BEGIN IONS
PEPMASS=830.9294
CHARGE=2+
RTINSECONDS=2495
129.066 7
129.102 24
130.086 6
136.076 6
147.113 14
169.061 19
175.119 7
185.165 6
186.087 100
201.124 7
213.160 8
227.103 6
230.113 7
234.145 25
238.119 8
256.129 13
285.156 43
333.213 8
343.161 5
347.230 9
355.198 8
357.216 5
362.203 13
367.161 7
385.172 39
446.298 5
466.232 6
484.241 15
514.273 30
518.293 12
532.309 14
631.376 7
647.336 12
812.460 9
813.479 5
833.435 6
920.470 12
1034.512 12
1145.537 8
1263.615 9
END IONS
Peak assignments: 147.11 (y1), 234.15 (y2), 333.21 (y3), 518.29 (y5), 647.34 (y6), 833.44 (y8), 920.47 (y9), 1034.51 (y10), 1263.62 (y12), 186.09 (b2), 285.16 (b3), 129.10 (y1-18), 130.09 (y1-17), 1145.54 (y11-17), 169.06 (b2-17), 185.17 (int VL-28), 213.16 (int VL), 230.11 (int TQ), 343.16 (int VEN)
Proposed peptide: GQVLTQNSSVENAVSK
Certainty: very high, 99%
Modified residues: none; Theoretical neutral mass: 1659.8428 Da; Precursor mass error: +0.9 ppm; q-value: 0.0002; From protein: Methyl-accepting chemotaxis protein (TDE_1054, Q73NU8); Location: 398-413; Protein's organism: Treponema denticola; Order not fixed by the main ion series: G1-Q2, T5-Q6, S9-V10, N12-A13

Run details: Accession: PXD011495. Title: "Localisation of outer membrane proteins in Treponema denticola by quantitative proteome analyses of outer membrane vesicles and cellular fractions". This sample is of Treponema denticola ATCC 35405 origin. The sample: strain: ATCC 35405. The proteins underwent trypsin digestion. Acquisition was done on Q Exactive.